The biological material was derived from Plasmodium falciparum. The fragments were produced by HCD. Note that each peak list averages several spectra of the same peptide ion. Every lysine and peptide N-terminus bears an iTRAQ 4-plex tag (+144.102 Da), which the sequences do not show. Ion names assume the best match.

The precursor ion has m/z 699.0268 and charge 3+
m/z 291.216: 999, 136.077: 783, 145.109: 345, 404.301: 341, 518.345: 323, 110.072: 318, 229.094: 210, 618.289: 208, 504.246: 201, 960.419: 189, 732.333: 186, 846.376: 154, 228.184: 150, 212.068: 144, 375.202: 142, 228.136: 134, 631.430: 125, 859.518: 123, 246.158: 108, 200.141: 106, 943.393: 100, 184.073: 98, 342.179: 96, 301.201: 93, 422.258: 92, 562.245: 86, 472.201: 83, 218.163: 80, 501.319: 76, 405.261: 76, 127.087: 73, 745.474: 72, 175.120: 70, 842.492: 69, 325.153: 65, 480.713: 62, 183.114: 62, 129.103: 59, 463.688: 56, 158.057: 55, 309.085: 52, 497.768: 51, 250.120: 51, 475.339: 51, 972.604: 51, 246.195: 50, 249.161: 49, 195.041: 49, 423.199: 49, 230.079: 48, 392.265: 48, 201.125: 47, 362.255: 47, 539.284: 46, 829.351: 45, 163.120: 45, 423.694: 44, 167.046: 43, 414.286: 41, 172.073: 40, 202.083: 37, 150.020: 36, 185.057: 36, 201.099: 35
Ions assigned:
136.08 imm Y
145.11 whole tag
200.14 internal-LN-CO
201.10 internal-NN-CO
218.16 a1
228.14 internal-LN
229.09 internal-NN
246.16 b1
291.22 y1
342.18 internal-LNN
375.20 b2
404.30 y2
501.32 y3-NH3
504.25 b3
518.35 y3
618.29 b4
631.43 y4
732.33 b5
745.47 y5
829.35 b6-NH3
842.49 y6-NH3
846.38 b6
859.52 y6
943.39 b7-NH3
960.42 b7
972.60 y7
ID: TEENNNNYLNNLNLK
Conf.: high, 99%
Calculated mass: 2094.0585 Da
Intensity explained: 67%